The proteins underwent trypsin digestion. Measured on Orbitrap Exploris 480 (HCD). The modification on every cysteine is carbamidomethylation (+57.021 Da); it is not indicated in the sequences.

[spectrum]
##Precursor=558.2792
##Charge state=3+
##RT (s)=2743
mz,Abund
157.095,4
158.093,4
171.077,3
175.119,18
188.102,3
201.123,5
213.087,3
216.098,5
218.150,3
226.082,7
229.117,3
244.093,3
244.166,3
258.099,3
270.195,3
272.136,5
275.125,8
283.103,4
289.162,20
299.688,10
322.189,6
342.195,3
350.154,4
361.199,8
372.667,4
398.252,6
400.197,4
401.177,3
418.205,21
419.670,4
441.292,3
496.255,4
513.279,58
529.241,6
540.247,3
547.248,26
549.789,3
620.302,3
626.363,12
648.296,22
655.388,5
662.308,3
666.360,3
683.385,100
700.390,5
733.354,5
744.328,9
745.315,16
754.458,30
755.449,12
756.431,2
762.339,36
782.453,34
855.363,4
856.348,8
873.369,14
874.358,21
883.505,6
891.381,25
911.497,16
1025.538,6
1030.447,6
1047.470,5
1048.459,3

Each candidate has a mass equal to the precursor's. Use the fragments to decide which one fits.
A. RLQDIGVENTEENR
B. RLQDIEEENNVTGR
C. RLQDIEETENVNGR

The answer is A, RLQDIGVENTEENR. The matched b and y ions number 17 for A, 6 for B and 6 for C.

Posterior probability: 99%
Interpreted peaks: y(1)-17 (158.093), y(1) (175.119), NT-28 internal (188.102), DI-28 internal (201.123), NT internal (216.098), DI internal (229.117), QD internal (244.093), b(2) (270.195), y(2)-17 (272.136), y(2) (289.162), b(6)(2+) (342.195), y(6)-18(2+) (372.667), b(3) (398.252), y(3)-18 (400.197), y(3)-17 (401.177), y(3) (418.205), b(4)-17 (496.255), b(4) (513.279), y(4)-18 (529.241), y(4) (547.248), b(5) (626.363), y(5) (648.296), a(6) (655.388), b(6)-17 (666.360), b(6) (683.385), y(6)-18 (744.328), y(6)-17 (745.315), a(7) (754.458), y(6) (762.339), b(7) (782.453), y(7)-18 (873.369), y(7)-17 (874.358), a(8) (883.505), y(7) (891.381), b(8) (911.497), b(9) (1025.538), y(9)-17 (1030.447), y(9) (1047.470)